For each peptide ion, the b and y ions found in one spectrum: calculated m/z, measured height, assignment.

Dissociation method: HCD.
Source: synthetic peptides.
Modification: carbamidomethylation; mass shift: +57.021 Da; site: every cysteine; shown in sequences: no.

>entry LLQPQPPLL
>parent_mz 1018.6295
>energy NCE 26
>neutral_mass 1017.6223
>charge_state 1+
mz        Int.      ion
-----------------------------
439.2915  100       y4
664.4028  46        y6
355.2340  8         b3
580.3453  7         b5
792.4614  6         y7
887.5349  5         b8
677.3981  4         b6
774.4509  3         b7
452.2867  2         b4
227.1754  1         b2
342.2387  1         y3

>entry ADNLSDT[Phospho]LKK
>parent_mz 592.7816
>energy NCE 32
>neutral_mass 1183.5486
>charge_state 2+
mz        Int.      ion
-----------------------------
771.3648  100       y6
301.1143  86        b3
147.1128  39        y1
187.0713  39        b2
275.2078  28        y2
884.4489  26        y7
998.4918  19        y8
569.3058  12        y4
684.3328  12        y5
414.1983  11        b4
388.2918  9         y3
557.2630  9         y9++

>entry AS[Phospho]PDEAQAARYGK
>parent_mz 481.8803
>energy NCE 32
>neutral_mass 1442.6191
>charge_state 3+
mz        Int.      ion
-----------------------------
554.7727  100       y10++
665.3729  72        y6
603.2991  39        y11++
594.3358  37        y5
432.7379  35        y8++
497.2592  34        y9++
793.4315  34        y7
864.4686  26        y8
239.0428  19        b2
523.2987  14        y4
397.2194  12        y7++
993.5112  12        y9
1108.5382 11        y10
147.1128  10        y1
367.1976  10        y3
204.1343  8         y2
333.1901  8         y6++
297.6715  2         y5++

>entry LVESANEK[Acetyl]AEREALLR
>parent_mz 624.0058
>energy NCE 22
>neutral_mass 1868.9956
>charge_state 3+
mz        Int.      ion
-----------------------------
829.4288  100       y14++
764.9075  21        y13++
213.1598  17        b2
878.9630  8         y15++
685.8730  6         y11++
721.3915  6         y12++
342.2024  3         b3
564.3302  2         y9++
628.8515  2         y10++

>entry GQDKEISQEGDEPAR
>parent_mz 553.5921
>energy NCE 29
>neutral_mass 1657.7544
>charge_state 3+
mz        Int.      ion
-----------------------------
644.2998  100       y6
773.3424  66        y7
343.2088  55        y3
472.2514  41        y4
671.3359  30        b6
587.2784  23        y5
186.0873  18        b2
558.2518  16        b5
758.3679  15        b7
737.3444  14        y13++
886.4265  12        b8
175.1190  11        y1
379.6876  5         b7++
901.4010  4         y8
429.2092  3         b4

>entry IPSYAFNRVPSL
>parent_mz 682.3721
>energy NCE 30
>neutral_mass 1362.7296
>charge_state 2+
mz        Int.      ion
-----------------------------
625.8300  100       y11++
1153.6000 47        y10
832.4676  46        y7
903.5047  43        y8
685.3992  29        y6
1066.5680 23        y9
211.1441  16        b2
316.1867  16        y3
571.3562  12        y5
1250.6528 12        y11
298.1761  11        b3
532.2766  6         b5
616.8248  6         b11++
461.2395  5         b4
1048.5575 5         b9
524.7823  2         b9++
533.7877  2         y9++
793.3879  2         b7
949.4890  2         b8
219.1339  1         y2
475.2481  1         b8++
679.3450  1         b6

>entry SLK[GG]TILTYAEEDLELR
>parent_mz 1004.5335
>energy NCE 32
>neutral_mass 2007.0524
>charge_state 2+
mz        Int.      ion
-----------------------------
1351.6740 100       y11
1238.5900 91        y10
1137.5422 55        y9
1565.8058 51        y13
443.2613  46        b3
1464.7581 40        y12
974.4789  39        y8
530.3297  20        y4
903.4418  17        y7
288.2030  15        y2
544.3090  13        b4
657.3930  13        b5
774.3992  12        y6
175.1190  9         y1
770.4771  9         b6
645.3566  8         y5
417.2456  3         y3
871.5247  3         b7
1034.5880 3         b8
1807.9436 3         y14
201.1234  2         b2

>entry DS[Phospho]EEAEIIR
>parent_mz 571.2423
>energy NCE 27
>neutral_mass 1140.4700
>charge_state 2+
mz        Int.      ion
-----------------------------
601.3668  100       y5
730.4094  71        y6
530.3297  42        y4
401.2871  26        y3
175.1190  23        y1
288.2030  22        y2
859.4520  9         y7
283.0326  5         b2
541.1177  3         b4
301.1870  2         y5++